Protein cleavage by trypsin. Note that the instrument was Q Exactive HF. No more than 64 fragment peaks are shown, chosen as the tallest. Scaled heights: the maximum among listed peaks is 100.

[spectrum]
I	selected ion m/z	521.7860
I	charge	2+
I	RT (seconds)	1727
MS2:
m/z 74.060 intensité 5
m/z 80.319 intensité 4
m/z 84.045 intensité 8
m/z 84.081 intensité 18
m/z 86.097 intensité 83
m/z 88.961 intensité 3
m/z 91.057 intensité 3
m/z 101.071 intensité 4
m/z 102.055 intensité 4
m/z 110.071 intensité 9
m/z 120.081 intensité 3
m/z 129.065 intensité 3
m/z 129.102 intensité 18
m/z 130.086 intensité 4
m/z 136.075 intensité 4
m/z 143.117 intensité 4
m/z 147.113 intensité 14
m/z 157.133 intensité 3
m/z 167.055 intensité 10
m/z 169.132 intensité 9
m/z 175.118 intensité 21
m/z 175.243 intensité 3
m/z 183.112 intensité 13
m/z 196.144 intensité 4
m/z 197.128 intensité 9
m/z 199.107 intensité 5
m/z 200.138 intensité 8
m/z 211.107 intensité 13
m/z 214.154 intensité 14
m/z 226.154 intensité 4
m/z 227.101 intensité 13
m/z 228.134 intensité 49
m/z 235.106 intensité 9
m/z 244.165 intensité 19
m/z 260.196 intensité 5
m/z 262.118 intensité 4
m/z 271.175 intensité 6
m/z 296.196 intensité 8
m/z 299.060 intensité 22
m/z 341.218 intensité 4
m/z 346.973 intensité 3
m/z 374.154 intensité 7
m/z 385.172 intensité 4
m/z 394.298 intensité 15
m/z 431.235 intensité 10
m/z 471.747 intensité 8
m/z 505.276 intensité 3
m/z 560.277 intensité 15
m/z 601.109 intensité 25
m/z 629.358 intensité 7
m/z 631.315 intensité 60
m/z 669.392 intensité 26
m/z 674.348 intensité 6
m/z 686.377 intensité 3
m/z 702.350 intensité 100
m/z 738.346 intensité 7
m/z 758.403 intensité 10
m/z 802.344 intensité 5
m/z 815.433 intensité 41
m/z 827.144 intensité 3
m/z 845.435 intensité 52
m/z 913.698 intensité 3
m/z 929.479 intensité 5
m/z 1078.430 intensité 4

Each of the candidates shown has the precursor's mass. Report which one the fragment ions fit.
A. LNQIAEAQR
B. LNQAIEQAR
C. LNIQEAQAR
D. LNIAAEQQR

Candidate D, LNIAAEQQR. b and y ions with a match: 4 for A, 4 for B, 6 for C and 9 for D.

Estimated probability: 0.99
Ion assignments:
y6	702.350
imm L/I	86.097
y5	631.315
b2	228.134
y7	815.433
y1	175.118
y4	560.277
b2-NH3	211.107
y3	431.235
a2	200.138
imm E-H2O	84.045
y8	929.479
imm E	102.055
b3	341.218
imm Q	101.071